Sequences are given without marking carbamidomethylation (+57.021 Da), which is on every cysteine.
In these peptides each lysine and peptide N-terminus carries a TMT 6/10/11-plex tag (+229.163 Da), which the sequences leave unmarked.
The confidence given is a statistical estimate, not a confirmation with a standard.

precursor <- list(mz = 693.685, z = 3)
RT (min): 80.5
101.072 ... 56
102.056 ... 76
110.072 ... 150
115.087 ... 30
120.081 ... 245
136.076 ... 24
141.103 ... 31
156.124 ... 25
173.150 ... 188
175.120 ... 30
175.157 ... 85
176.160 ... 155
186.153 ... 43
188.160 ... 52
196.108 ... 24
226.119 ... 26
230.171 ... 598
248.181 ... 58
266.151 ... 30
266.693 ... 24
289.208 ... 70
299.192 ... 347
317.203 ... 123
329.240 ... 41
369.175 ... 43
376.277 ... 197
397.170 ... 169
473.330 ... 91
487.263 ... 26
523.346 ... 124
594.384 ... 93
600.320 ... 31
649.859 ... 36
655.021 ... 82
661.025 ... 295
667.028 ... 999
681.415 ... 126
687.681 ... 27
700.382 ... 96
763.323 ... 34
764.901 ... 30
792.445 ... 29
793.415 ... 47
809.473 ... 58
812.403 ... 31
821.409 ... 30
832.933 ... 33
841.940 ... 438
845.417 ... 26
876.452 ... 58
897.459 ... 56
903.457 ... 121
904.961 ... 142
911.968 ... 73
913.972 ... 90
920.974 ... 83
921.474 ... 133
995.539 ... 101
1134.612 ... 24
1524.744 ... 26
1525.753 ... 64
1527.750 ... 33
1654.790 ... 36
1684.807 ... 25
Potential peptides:
* S[Phospho]PGETFRGEQSAFK [0.99]
Calculated mass: 2078.0240 Da
Cleavages seen: 11 of 13
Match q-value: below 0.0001
Taxon: Mus musculus
Observed mass: 2078.033 Da
Residues the ladder does not order: F6-R7, G8-E9
Identified fragments:
mz,ion
101.07,Imm-Q
102.06,Imm-E
120.08,Imm-F
230.17,intact tag
369.18,a1
376.28,y1
397.17,b1
523.35,y2
594.38,y3
649.86,y9++
661.03,prec-H3PO4+++
681.42,y4
687.68,prec-H2O+++
700.38,y10++
763.32,b5-H2O
764.90,y11++
792.45,y5-NH3
793.42,y12++
809.47,y5
832.93,y13-H2O++
841.94,y13++
995.54,y7
1134.61,y8-NH3

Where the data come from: The sample is from Mus musculus. Experimental condition: method: TMT labelled, phosphopeptide enrichment, LC-MS/MS. The peptides come from proteins digested with trypsin. The method of fragmentation was HCD.